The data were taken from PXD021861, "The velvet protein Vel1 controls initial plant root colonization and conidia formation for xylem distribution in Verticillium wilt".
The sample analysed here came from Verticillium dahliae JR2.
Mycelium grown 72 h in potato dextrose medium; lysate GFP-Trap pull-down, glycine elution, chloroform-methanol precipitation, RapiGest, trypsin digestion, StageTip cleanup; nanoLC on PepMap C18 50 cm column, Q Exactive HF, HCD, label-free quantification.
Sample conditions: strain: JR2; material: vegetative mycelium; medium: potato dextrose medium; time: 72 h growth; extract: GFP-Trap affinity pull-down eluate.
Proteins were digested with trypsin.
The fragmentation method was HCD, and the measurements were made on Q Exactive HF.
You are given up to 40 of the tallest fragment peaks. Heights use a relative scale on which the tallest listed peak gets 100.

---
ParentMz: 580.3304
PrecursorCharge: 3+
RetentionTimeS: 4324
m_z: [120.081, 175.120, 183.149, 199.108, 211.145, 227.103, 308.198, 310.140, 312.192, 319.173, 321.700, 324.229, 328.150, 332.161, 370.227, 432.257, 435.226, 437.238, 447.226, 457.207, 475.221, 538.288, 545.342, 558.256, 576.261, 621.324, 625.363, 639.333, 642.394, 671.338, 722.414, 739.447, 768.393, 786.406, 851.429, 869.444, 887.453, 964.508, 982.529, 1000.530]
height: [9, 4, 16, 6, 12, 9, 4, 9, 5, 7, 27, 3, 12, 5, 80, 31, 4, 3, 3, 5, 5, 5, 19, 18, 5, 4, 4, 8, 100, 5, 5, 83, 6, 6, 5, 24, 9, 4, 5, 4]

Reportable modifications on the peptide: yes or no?
No reportable modification.

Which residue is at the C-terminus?
Arginine [R].

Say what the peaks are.
imm F	120.081
y1	175.120
internal-PI-28	183.149
b2	199.108
internal-PI	211.145
internal-PE	227.103
internal-PIP	308.198
internal-PET-18	310.140
b3	312.192
y3	319.173
y6^2	321.700
internal-PIL	324.229
internal-PET	328.150
y7^2	370.227
y4	432.257
internal-PIPE	437.238
internal-PETF	475.221
b5	538.288
y5	545.342
b6-18	621.324
y6-17	625.363
b6	639.333
y6	642.394
y7	739.447
b7-18	768.393
b7	786.406
b8-18	869.444
b8	887.453
b9-18	982.529
b9	1000.530

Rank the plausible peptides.
TPIPETFTLPPILSGR
P(correct): 0.99
Close rivals: none

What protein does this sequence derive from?
Velvet-like protein 1 (vel1, I4E2I1), residues 437 to 452 (other genes whose proteins hold it: 2).

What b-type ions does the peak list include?
b2, b3, b5, b6, b7, b8 and b9.

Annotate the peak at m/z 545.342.
You are looking at y5 at m/z 545.342, which corresponds to the last 5 residues (ILSGR), charge 1+.

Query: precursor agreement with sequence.
The calculated value is m/z 580.3295, and the resulting error is +1.6 ppm.